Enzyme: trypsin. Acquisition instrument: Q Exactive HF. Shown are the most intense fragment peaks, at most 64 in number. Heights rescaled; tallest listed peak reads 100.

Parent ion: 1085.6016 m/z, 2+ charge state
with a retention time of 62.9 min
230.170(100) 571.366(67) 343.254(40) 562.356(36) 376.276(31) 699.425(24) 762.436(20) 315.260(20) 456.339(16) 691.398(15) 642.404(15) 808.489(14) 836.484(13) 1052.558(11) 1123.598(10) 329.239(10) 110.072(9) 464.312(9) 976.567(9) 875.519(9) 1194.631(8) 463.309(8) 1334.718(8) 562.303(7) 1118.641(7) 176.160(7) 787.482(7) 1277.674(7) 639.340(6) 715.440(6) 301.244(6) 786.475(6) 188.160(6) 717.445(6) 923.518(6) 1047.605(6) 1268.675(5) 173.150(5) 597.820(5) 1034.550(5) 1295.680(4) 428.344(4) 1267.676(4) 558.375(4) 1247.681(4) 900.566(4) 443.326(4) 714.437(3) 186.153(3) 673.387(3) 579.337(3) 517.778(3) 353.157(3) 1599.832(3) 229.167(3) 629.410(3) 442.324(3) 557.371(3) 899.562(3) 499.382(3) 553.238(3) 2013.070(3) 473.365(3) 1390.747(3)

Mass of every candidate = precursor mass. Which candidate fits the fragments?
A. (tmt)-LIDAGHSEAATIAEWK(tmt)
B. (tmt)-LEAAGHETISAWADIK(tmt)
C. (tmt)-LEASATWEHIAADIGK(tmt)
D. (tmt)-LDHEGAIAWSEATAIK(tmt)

Choice A ((tmt)-LIDAGHSEAATIAEWK(tmt)).

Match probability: 99%
Annotation:
110.072 H immonium
230.170 intact tag
315.260 a1
343.254 b1
353.157 internal AGHS
376.276 y1
428.344 a2
456.339 b2
517.778 b8-H2O++
562.303 b9++
562.356 y2
571.366 b3
597.820 b10++
639.340 b11-H2O++
642.404 b4
673.387 y3-H2O
691.398 y3
699.425 b5
762.436 y4
808.489 a6
836.484 b6
875.519 y5
923.518 b7
976.567 y6
1034.550 b8-H2O
1047.605 y7
1052.558 b8
1118.641 y8
1123.598 b9
1194.631 b10
1247.681 y9
1277.674 b11-H2O
1295.680 b11
1334.718 y10
1390.747 b12-H2O
1599.832 y13